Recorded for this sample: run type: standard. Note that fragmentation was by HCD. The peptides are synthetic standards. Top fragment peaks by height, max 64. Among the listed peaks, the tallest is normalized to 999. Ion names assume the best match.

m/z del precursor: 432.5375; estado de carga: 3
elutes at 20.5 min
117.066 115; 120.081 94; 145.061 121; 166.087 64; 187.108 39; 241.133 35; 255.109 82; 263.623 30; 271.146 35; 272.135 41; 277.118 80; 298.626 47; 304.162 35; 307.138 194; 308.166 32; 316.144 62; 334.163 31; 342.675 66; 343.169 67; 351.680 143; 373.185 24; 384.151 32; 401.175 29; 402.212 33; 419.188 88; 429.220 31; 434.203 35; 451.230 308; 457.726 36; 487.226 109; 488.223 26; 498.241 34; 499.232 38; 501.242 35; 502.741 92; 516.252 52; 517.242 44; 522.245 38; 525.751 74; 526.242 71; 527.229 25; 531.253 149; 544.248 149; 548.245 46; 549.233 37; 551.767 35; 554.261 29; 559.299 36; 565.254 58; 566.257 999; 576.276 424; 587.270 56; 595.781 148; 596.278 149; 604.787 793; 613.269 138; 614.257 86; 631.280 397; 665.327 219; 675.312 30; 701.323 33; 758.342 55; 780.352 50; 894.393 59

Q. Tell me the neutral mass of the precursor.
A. 1294.591 Da, where the mass equals 3 times (m/z − 1.00728).

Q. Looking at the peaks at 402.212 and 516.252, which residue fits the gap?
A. Observed 114.040, residue mass 114.043, matched to asparagine (N).

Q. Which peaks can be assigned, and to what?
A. 117.066 a2, 120.081 imm F, 145.061 b2, 166.087 y1, 272.135 internal DR, 277.118 y2-H2O, 307.138 b6-H2O++, 316.144 b6++, 402.212 b4, 429.220 internal GTRN, 434.203 y3-NH3, 451.230 y3, 487.226 internal TRND, 498.241 b5-H2O, 499.232 b5-NH3, 501.242 b9++, 516.252 b5, 517.242 y8-NH3++, 525.751 y8++, 548.245 y4-H2O, 549.233 y4-NH3, 566.257 y4, 576.276 y9++, 595.781 y10-H2O++, 596.278 y10-NH3++, 604.787 y10++, 613.269 b6-H2O, 614.257 b6-NH3, 631.280 b6, 665.327 y5, 780.352 y6, 894.393 y7

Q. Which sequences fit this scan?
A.
#1 SGTRNDVDREF [confident, 99%]